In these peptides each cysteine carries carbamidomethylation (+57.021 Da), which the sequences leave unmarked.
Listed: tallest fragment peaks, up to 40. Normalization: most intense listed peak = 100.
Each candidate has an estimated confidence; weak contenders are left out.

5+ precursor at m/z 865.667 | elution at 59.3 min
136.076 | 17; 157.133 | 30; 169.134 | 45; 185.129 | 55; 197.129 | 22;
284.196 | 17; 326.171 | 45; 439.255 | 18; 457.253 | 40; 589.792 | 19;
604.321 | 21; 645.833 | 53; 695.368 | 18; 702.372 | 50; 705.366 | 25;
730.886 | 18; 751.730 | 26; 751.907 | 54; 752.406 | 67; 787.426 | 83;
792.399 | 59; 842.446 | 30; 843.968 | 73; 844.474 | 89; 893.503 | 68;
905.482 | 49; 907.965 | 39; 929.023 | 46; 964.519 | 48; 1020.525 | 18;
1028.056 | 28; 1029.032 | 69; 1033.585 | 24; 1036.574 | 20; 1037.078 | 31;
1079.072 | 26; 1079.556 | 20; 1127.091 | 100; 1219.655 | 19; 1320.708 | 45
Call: ALVPALGHYSQHSVLLVASQPVEIMTYVTWKLSTFPANR [near certain]
Molecular formula: C200H311N51O54S
Calculated monoisotopic mass: 4323.2878 Da
Measured neutral mass: 4323.299 Da
Residues the ladder does not order: A1-L2, P4-V14, S19-Q20, P21-V22, T26-V28, P36-R39
Ion assignments:
- imm Y, 136.076
- a(2), 157.133
- internal VP-CO, 169.134
- b(2), 185.129
- internal VP, 197.129
- b(3), 284.196
- internal PVE, 326.171
- internal PVEI, 439.255
- y(4), 457.253
- y(5), 604.321
- y(6), 705.366
- b(14) 2+, 730.886
- y(19) 3+, 751.730
- b(15) 2+, 787.426
- y(7), 792.399
- y(14) 2+, 842.446
- b(16) 2+, 843.968
- b(16) 2+ iso1, 844.474
- b(17) 2+, 893.503
- y(8), 905.482
- y(15) 2+, 907.965
- b(18) 2+, 929.023
- y(16) 2+, 964.519
- y(17)-NH3 2+, 1020.525
- b(20)-NH3 2+, 1028.056
- y(17) 2+, 1029.032
- y(9), 1033.585
- b(20) 2+, 1036.574
- b(20) 2+ iso1, 1037.078
- y(19) 2+, 1127.091
- y(10), 1219.655
- y(11), 1320.708

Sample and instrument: The sample analysed here came from Homo sapiens. The protease here was trypsin. These are HCD spectra.